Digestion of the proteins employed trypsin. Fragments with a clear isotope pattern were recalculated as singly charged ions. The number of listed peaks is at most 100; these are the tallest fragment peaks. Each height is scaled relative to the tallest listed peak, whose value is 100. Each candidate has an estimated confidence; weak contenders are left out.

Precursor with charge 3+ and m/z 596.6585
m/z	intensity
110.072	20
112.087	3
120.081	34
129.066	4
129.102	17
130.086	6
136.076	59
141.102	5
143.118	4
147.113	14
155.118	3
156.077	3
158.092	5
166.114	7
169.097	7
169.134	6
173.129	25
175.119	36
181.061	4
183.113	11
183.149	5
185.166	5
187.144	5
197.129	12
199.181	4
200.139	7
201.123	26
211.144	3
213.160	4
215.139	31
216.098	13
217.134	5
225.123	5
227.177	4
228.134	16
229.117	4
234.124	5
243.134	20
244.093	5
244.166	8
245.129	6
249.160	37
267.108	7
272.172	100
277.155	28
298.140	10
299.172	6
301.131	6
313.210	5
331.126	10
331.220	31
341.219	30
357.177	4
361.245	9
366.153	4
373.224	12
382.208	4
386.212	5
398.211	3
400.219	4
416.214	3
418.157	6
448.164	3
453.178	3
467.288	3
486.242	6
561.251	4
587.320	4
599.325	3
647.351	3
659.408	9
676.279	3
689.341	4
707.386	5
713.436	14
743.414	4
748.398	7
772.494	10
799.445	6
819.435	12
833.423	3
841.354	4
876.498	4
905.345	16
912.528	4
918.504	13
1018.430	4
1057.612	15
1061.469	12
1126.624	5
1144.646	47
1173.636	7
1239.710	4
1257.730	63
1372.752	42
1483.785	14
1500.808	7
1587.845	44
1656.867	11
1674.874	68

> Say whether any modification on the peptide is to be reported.
No, none to report.

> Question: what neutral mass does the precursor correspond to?
Evaluating 3 × (m/z − 1.00728) gives 1786.954 Da.

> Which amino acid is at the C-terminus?
R, arginine.

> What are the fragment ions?
y1 175.119, y2 331.220, y2++ 166.114, y10 1057.612, y11 1144.646, y12 1257.730, y13 1372.752, y14 1500.808, y15 1587.845, y16 1674.874, b2 201.123, b4 416.214, y1-NH3 158.092, y2-H2O 313.210, y4-NH3 486.242, y4-H2O++ 243.134, y5-NH3 599.325, y7-NH3 799.445, y8-NH3 912.528, y11-H2O 1126.624, y12-H2O 1239.710, y14-NH3 1483.785, y16-H2O 1656.867, b2-H2O 183.113, a2 173.129, internal SGA 216.098, internal SQD 331.126, internal QDI 357.177, internal SSQD 418.157, immonium R-NH3 112.087

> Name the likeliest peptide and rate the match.
ISSQDISGALSLIGDRR
Estimated probability: 0.99

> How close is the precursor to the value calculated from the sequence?
Computed m/z 596.6585, giving 0.0 ppm error.